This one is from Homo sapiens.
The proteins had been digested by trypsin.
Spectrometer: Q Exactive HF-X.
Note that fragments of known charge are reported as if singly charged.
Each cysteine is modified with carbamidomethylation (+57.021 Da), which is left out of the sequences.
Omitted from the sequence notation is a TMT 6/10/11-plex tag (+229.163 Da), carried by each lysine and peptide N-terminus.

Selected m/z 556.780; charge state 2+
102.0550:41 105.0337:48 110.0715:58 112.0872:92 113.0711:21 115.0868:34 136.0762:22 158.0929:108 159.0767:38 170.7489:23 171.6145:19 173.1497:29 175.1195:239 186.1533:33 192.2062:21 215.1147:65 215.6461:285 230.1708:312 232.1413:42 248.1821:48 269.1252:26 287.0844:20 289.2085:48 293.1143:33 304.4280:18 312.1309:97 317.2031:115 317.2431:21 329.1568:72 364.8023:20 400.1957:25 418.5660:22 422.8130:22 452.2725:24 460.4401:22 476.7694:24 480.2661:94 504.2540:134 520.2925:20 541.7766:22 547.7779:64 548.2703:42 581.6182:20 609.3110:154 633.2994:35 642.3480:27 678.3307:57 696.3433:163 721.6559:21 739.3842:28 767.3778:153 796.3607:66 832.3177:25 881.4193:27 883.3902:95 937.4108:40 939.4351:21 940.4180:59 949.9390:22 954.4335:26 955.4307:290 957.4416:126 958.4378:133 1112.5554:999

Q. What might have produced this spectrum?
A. SYESANGR (confident, 99%)

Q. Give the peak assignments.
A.
102.0550,imm(E)
112.0872,imm(R-NH3)
136.0762,imm(Y)
158.0929,y1-NH3
175.1195,y1
215.1147,y2-NH3
230.1708,cleaved tag
232.1413,y2
289.2085,a1
317.2031,b1
329.1568,y3-NH3
400.1957,y4-NH3
452.2725,a2
480.2661,b2
504.2540,y5
547.7779,precursor-H2O++
548.2703,precursor-NH3++
609.3110,b3
633.2994,y6
678.3307,b4-H2O
696.3433,b4
739.3842,a5
767.3778,b5
796.3607,y7
881.4193,b6
1112.5554,precursor